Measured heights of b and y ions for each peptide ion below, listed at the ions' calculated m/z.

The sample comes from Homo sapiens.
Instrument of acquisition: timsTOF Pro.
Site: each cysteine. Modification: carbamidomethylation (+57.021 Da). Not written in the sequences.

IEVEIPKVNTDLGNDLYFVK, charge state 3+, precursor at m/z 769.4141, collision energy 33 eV
(243.134, 32) "b2"
(246.181, 54) "y2"
(342.202, 100) "b3"
(393.250, 47) "y3"
(471.245, 81) "b4"
(556.313, 61) "y4"
(584.329, 56) "b5"
(669.397, 44) "y5"
(699.849, 62) "y12^2+"
(749.383, 87) "y13^2+"
(761.909, 53) "b14^2+"
(784.424, 12) "y6"
(813.430, 32) "y14^2+"
(819.423, 56) "b15^2+"
(861.957, 58) "y15^2+"
(898.467, 28) "y7"
(918.499, 81) "y16^2+"
(955.488, 42) "y8"
(957.496, 34) "b17^2+"
(983.020, 35) "y17^2+"
(1032.554, 62) "y18^2+"
(1068.572, 14) "y9"
(1097.076, 31) "y19^2+"
(1123.636, 35) "b10"
(1284.647, 27) "y11"

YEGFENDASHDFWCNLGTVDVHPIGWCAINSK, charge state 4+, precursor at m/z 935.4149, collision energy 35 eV
(293.113, 31) "b2"
(350.135, 33) "b3"
(461.272, 84) "y4"
(497.203, 45) "b4"
(573.292, 71) "y10^2+"
(575.725, 100) "b10^2+"
(626.246, 42) "b5"
(692.340, 36) "y6"
(706.773, 50) "b12^2+"
(798.404, 26) "y14^2+"
(848.927, 37) "y15^2+"
(877.438, 59) "y16^2+"
(878.419, 8) "y7"
(879.828, 60) "b14^2+"
(933.980, 66) "y17^2+"
(935.440, 28) "y8"
(1145.577, 50) "y10"
(1150.444, 14) "b10"

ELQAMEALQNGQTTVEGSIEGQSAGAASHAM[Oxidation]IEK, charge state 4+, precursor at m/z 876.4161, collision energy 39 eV
(371.193, 33) "b3"
(442.230, 33) "b4"
(487.242, 83) "y9^2+"
(551.271, 35) "y11^2+"
(573.270, 44) "b5"
(607.312, 26) "y5"
(658.817, 11) "y13^2+"
(687.328, 66) "y14^2+"
(702.313, 31) "b6"
(744.371, 36) "y6"
(751.849, 32) "y15^2+"
(773.350, 68) "b7"
(808.391, 49) "y16^2+"
(831.403, 34) "y7"
(880.418, 78) "y18^2+"
(886.434, 24) "b8"
(944.939, 42) "y19^2+"
(973.477, 33) "y9"
(994.473, 100) "y20^2+"
(1014.492, 25) "b9"
(1044.997, 35) "y21^2+"
(1128.535, 17) "b10"
(1502.690, 14) "y15"

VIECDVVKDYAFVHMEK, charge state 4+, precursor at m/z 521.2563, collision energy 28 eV
(276.155, 84) "y2"
(407.196, 57) "y3"
(544.255, 100) "y4"
(570.263, 51) "y9^2+"
(617.260, 32) "b5"
(634.311, 79) "y10^2+"
(643.323, 39) "y5"
(683.845, 66) "y11^2+"
(716.328, 58) "b6"
(790.392, 37) "y6"
(861.429, 64) "y7"
(935.429, 30) "y15^2+"
(1139.519, 7) "y9"
(1267.614, 40) "y10"

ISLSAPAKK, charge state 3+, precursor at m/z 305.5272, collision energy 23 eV
(222.152, 39) "y4^2+"
(275.208, 68) "y2"
(346.245, 50) "y3"
(357.729, 74) "y7^2+"
(443.298, 91) "y4"
(514.335, 100) "y5"
(601.367, 90) "y6"
(714.451, 22) "y7"